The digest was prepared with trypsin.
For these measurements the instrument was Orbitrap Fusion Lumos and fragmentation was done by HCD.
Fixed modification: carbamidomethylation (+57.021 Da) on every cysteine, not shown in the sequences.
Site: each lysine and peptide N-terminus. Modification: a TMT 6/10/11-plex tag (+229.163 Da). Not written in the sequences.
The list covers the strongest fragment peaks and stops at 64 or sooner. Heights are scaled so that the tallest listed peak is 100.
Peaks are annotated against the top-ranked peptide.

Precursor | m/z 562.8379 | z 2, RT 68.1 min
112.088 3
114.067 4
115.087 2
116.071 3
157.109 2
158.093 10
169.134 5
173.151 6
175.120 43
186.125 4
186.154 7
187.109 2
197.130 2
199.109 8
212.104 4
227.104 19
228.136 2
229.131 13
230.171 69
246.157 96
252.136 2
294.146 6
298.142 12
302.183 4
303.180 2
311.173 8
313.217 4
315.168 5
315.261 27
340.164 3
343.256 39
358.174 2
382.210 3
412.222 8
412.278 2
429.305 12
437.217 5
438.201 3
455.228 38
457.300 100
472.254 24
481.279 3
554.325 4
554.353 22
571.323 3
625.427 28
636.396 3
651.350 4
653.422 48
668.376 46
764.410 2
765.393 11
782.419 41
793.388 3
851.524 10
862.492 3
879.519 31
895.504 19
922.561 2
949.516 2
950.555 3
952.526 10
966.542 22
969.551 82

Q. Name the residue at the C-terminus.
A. Residue: arginine (R).

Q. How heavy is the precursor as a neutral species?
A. That works out to 1123.661 Da: (m/z − 1.00728) × 2.

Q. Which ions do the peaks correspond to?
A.
112.088 imm. R-NH3
157.109 y1-H2O
158.093 y1-NH3
169.134 internal PV-CO
175.120 y1
197.130 internal PV
199.109 internal PE-CO
212.104 internal NP
227.104 internal PE
229.131 y2-NH3
230.171 whole tag
246.157 y2
298.142 internal PEA
311.173 internal NPV
315.261 a1
343.256 b1
358.174 y3-NH3
429.305 a2
455.228 y4-NH3
457.300 b2
472.254 y4
554.325 parent-NH3++
554.353 b3
571.323 y5
625.427 a4
636.396 b4-NH3
651.350 y6-NH3
653.422 b4
668.376 y6
764.410 y7-H2O
765.393 y7-NH3
782.419 y7
851.524 a6
862.492 b6-NH3
879.519 b6
922.561 a7
950.555 b7

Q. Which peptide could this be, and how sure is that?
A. LNPVPEAR
Estimated probability: 99%

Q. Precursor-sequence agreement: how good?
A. Calc. m/z 562.8349, error +5.3 ppm.

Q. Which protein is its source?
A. FAD linked oxidase domain protein (Dhaf_4518, B8FWM1), residues 214 to 221.

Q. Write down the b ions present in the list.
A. b1, b2, b3, b4, b6 and b7.

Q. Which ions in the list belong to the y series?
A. y1, y2, y4, y5, y6 and y7.